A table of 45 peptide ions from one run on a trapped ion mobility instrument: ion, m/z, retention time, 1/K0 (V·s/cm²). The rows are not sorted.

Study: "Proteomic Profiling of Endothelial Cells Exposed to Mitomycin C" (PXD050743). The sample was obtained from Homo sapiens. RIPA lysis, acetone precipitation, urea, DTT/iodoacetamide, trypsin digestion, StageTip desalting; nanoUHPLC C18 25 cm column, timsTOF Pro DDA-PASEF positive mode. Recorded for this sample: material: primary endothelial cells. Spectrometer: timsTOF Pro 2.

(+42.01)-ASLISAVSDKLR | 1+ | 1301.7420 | 61.1 min | 1.549
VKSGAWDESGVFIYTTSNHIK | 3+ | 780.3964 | 36.5 min | 1.037
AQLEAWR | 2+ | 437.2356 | 18.3 min | 0.769
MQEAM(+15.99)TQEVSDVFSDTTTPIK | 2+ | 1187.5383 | 40.1 min | 1.262
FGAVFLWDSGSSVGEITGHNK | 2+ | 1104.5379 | 52.1 min | 1.305
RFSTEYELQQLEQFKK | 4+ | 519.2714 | 36.4 min | 0.764
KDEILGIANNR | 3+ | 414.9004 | 19.6 min | 0.696
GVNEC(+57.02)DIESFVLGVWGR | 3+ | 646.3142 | 61.6 min | 0.904
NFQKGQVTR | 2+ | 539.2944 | 6.7 min | 0.860
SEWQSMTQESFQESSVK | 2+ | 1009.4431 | 31.1 min | 1.134
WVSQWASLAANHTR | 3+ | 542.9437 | 33.0 min | 0.819
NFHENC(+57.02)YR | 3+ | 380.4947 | 7.4 min | 0.690
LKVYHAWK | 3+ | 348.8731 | 12.7 min | 0.697
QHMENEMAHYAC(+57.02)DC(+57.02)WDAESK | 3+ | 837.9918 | 23.9 min | 0.929
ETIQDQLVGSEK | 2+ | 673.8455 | 21.1 min | 0.952
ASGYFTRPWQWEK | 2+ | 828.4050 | 35.1 min | 1.056
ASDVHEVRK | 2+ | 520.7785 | 2.7 min | 0.821
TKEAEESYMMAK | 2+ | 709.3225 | 11.8 min | 1.005
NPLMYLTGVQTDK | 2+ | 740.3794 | 42.0 min | 0.995
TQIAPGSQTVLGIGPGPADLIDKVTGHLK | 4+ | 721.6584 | 56.8 min | 0.966
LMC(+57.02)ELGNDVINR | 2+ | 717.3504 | 29.8 min | 0.969
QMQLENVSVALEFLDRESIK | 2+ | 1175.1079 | 59.5 min | 1.319
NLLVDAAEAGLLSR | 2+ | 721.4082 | 52.6 min | 1.058
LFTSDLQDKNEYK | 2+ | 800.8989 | 20.3 min | 1.074
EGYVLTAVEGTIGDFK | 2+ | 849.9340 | 55.0 min | 1.087
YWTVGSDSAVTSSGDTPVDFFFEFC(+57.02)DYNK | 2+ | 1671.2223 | 62.1 min | 1.451
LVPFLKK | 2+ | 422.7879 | 23.8 min | 0.772
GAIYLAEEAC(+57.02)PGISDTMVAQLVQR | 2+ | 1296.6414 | 56.8 min | 1.325
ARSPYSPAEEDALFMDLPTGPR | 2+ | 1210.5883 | 45.9 min | 1.236
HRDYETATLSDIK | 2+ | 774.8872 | 16.0 min | 1.035
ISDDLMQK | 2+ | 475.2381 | 15.6 min | 0.803
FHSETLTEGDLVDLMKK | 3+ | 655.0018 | 40.9 min | 0.940
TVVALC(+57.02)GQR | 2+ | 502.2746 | 15.2 min | 0.819
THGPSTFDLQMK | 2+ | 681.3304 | 23.4 min | 0.957
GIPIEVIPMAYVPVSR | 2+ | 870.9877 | 59.6 min | 1.084
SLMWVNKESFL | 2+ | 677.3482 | 52.3 min | 0.964
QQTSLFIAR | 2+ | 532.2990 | 25.8 min | 0.861
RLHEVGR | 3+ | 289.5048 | 5.3 min | 0.668
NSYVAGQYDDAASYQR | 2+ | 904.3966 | 17.5 min | 1.069
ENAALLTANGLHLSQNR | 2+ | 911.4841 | 32.1 min | 1.207
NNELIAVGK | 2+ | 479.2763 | 19.1 min | 0.809
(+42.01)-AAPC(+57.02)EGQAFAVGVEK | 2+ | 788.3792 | 33.1 min | 1.072
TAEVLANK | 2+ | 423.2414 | 9.3 min | 0.747
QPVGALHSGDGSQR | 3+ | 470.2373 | 7.9 min | 0.803
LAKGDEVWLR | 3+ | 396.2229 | 21.9 min | 0.729